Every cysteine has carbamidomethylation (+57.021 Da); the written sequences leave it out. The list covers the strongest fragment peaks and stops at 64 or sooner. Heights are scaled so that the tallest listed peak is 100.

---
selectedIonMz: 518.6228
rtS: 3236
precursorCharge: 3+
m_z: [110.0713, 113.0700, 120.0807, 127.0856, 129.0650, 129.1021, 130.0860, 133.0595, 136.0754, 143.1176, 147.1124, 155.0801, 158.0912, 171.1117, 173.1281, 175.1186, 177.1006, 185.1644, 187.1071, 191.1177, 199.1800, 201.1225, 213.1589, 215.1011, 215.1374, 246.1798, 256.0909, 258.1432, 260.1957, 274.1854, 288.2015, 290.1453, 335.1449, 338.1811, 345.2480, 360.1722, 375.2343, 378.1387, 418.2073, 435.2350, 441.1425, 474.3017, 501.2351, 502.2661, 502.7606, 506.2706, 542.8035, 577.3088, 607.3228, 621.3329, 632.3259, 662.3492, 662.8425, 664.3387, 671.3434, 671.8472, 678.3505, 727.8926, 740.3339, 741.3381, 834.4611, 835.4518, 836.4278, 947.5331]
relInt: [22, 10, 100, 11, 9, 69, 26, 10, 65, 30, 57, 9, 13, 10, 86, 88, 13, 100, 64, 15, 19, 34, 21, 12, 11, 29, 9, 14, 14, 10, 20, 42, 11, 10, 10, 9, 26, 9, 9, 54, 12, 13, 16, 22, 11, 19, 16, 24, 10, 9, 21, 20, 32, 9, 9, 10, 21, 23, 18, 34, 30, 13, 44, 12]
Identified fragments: 110.0713 (imm(H)), 129.1021 (y1-H2O), 130.0860 (y1-NH3), 147.1124 (y1), 173.1281 (y3^2), 246.1798 (y2), 345.2480 (y3), 542.8035 (y10^2), 577.3088 (y11-H2O^2), 607.3228 (b5), 834.4611 (y8), 947.5331 (y9)
Call: [+27.9949]-ILQSHISDTSVVVK
Reliability: favoured
Alternatives: ILQS[+27.9949]HISDTSVVVK - outside chance
The peaks do not settle the modification site.
Measured neutral mass: 1552.847 Da

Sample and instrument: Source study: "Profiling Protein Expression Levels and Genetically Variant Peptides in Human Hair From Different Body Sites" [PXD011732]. This sample is of Homo sapiens origin. The protease here was trypsin. The peptide ions were fragmented by HCD; the mass spectrometer was Q Exactive.